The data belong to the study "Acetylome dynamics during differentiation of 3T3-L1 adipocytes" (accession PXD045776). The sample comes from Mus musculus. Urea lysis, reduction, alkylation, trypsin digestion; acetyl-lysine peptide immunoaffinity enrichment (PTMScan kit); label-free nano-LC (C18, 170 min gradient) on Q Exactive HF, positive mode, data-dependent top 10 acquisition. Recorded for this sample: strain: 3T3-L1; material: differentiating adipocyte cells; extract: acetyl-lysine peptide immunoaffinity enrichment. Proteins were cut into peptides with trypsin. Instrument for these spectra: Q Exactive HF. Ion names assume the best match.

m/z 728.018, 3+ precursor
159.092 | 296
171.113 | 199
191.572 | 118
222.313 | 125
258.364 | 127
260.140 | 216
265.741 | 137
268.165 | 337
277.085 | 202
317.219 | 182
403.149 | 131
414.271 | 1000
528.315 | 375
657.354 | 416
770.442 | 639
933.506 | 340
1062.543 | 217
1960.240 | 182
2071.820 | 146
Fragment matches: {"y2 +K[Acetyl]K": 317.219, "y3 +P": 414.271, "y4 +N": 528.315, "y5 +E": 657.354, "y6 +L": 770.442, "y7 +Y": 933.506, "y8 +E": 1062.543, "b2 +GI": 171.113, "int. PK[Acetyl]": 268.165, "int. M[Oxidation]E": 277.085, "int. GEDT": 403.149, "Imm-W": 159.092}
Best candidate: GITWGEDTLM[Oxidation]EYLENPK[Acetyl]K (prob. 0.90)
PTMs: oxidation on M10 and acetylation on K17
Monoisotopic mass: 2181.0300 Da
Backbone bonds with an ion: 8 of 17
Protein: Cytochrome c, somatic (Cycs, P62897)
Location: 57-74
Precursor neutral mass: 2181.032 Da